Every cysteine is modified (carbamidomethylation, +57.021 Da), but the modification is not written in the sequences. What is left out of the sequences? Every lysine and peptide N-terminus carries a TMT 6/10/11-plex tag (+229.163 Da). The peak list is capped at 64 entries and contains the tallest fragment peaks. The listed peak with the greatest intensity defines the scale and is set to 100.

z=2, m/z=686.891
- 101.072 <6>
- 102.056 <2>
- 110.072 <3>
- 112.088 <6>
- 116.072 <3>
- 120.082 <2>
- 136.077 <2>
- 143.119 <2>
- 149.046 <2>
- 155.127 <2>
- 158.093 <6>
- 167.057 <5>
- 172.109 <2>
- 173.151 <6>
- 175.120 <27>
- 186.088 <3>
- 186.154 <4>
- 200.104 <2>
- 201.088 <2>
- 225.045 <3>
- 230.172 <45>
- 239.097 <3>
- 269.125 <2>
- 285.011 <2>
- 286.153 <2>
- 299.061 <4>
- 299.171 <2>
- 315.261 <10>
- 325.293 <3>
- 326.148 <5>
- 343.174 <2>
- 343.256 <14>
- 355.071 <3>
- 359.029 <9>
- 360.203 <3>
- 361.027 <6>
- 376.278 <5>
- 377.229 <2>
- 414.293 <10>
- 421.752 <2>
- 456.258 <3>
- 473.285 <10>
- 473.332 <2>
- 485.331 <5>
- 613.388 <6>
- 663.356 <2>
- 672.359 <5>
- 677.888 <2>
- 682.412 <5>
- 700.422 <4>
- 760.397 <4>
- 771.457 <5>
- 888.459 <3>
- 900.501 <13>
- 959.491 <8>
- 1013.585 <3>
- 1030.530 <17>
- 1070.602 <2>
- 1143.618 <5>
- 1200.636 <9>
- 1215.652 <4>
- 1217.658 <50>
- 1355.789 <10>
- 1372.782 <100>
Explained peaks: 101.072 (Q immonium), 102.056 (E immonium), 112.088 (R-NH3 immonium), 158.093 (y1-NH3), 175.120 (y1), 230.172 (whole tag), 286.153 (y2-NH3), 299.171 (int. LGQ), 315.261 (a1), 343.174 (y3-NH3), 343.256 (b1), 360.203 (y3), 414.293 (b2), 456.258 (y4-NH3), 473.285 (y4), 485.331 (b3), 613.388 (b4), 677.888 (precursor-H2O^2), 682.412 (b5-H2O), 700.422 (b5), 760.397 (y7), 771.457 (b6), 888.459 (y8), 900.501 (b7), 959.491 (y9), 1013.585 (b8), 1030.530 (y10), 1070.602 (b9), 1372.782 (precursor)
Call: LAAQSAELGQR
Confidence: 0.99
Molecular formula: C55[13C]4H102N17[15N]O19; Monoisotopic mass: 1371.7673 Da; Intensity explained: 65%; Cleavages seen: 10 of 10; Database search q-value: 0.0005; Neutral mass: 1371.767 Da; Order not fixed by the main ion series: none

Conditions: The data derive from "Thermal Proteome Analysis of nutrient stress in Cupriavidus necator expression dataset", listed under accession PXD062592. The sample material stems from Cupriavidus necator H16. Conditions of this sample: strain: H16; material: cells. For digestion, trypsin was used. Source instrument: Q Exactive. Charge deconvolution was applied to those fragments whose charge was readable.